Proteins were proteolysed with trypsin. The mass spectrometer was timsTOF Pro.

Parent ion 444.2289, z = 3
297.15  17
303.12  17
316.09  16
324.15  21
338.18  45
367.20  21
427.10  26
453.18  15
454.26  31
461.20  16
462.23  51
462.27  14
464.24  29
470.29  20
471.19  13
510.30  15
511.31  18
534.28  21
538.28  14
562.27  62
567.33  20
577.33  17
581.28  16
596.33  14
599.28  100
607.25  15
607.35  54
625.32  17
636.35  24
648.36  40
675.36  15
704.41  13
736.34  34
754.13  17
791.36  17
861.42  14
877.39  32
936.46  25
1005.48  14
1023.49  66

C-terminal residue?
It is lysine (K).

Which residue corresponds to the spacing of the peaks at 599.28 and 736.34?
The peaks are 137.06 apart, matching histidine (H) with residue mass 137.06.

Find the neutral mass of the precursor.
1329.665 Da. Working: subtract the proton mass 1.00728 from the m/z, then multiply by 3.

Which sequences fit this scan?
PPLSSLHHWEK (very strong)

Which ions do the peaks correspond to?
599.28 = y4, 1023.49 = y8, 462.23 = y3, 338.18 = SLH internal, 736.34 = y5, 464.24 = b5-18, 936.46 = y7, 577.33 = b6-18, 581.28 = y4-18, 453.18 = HWE internal, 1005.48 = y8-18

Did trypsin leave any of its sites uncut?
No site was missed.

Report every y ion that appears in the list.
y3, y4, y5, y7 and y8.

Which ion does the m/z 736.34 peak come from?
That's y5 at m/z 736.34, in other words the last 5 residues (HHWEK), charge 1+.

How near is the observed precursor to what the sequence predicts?
Error -13.6 ppm vs. calculated m/z 444.2349.